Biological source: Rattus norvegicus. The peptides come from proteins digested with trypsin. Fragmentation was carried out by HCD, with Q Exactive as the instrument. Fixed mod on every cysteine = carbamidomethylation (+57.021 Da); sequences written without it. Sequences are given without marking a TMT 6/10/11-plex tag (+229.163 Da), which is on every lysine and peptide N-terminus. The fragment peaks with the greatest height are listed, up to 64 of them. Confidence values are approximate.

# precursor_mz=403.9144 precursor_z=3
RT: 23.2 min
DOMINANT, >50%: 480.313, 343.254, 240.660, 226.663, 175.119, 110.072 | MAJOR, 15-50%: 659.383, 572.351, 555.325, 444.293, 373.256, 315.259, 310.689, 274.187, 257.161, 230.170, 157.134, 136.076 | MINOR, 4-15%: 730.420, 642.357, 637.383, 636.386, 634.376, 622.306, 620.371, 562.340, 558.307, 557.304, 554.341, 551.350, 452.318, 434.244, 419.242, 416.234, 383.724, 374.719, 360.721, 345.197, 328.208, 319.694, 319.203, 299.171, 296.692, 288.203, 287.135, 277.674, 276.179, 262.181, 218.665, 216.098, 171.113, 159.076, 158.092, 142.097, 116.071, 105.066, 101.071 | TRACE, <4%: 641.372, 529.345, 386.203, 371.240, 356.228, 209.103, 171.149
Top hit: IHASQAVVR
Confidence: 99%
Mods: only the fixed ones; Chemical formula: C50[13C]4H93N16[15N]O14; Calculated monoisotopic mass: 1208.7192 Da; Intensity explained: 75%; Bond coverage: 8 of 8; From protein: Cell adhesion molecule 4 (Cadm4, Q1WIM1); Neutral mass: 1208.721 Da; Residues whose order the peaks leave open: none
Annotated peaks:
mz,ion
175.119,y1
274.187,y2
373.256,y3
444.293,y4
572.351,y5
659.383,y6
730.420,y7
434.244,y8 2+
343.254,b1
480.313,b2
240.660,b2 2+
551.350,b3
276.179,b3 2+
319.694,b4 2+
383.724,b5 2+
419.242,b6 2+
158.092,y1-NH3
257.161,y2-NH3
356.228,y3-NH3
555.325,y5-NH3
641.372,y6-H2O
642.357,y6-NH3
620.371,b4-H2O
310.689,b4-H2O 2+
374.719,b5-H2O 2+
315.259,a1
452.318,a2
159.076,int AS
171.113,int AV
209.103,int HA
216.098,int SQ
287.135,int ASQ
299.171,int QAV
386.203,int SQAV
101.071,Imm-Q
110.072,Imm-H
230.170,cleaved tag